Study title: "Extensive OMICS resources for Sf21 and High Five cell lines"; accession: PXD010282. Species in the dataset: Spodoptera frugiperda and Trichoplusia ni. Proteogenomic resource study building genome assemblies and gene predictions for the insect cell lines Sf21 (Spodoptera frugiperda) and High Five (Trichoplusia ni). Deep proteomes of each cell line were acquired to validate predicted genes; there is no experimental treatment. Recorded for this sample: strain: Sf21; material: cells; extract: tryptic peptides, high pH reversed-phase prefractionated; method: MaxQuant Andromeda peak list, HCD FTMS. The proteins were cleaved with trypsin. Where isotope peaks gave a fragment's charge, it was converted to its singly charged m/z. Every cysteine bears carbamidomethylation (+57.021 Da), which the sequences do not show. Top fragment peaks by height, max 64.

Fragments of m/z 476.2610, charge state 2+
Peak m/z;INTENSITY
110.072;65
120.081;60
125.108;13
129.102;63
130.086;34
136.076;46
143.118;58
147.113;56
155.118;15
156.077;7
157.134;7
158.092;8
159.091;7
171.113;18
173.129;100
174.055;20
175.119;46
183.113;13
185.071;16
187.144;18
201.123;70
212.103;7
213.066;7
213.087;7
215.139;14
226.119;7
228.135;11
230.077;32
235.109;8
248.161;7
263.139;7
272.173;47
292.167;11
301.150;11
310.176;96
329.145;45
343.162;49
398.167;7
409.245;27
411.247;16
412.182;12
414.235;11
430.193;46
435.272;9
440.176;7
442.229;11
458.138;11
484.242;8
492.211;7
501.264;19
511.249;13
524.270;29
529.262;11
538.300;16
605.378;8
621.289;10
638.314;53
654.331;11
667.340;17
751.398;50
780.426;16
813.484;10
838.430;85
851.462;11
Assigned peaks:
147.11  y1
310.18  y2
409.25  y3
524.27  y4
638.31  y5
751.40  y6
838.43  y7
201.12  b2
129.10  y1-H2O
130.09  y1-NH3
292.17  y2-H2O
621.29  y5-NH3
183.11  b2-H2O
173.13  a2
228.14  int(IN)
230.08  int(ND)
263.14  int(VY)
329.15  int(NDV)
343.16  int(IND)
430.19  int(SIND)
442.23  int(INDV)
492.21  int(NDVY)
136.08  imm Y
Leading candidate: LSINDVYK - very high, 99%
Formula: C43H70N10O14 | Source protein: Protein HBS1 (LOC118262497, A0A2H1V2E0) | Residues: 480-487 | Organism: Spodoptera frugiperda | Measured neutral mass: 950.507 Da | Order not shown by the fragments: none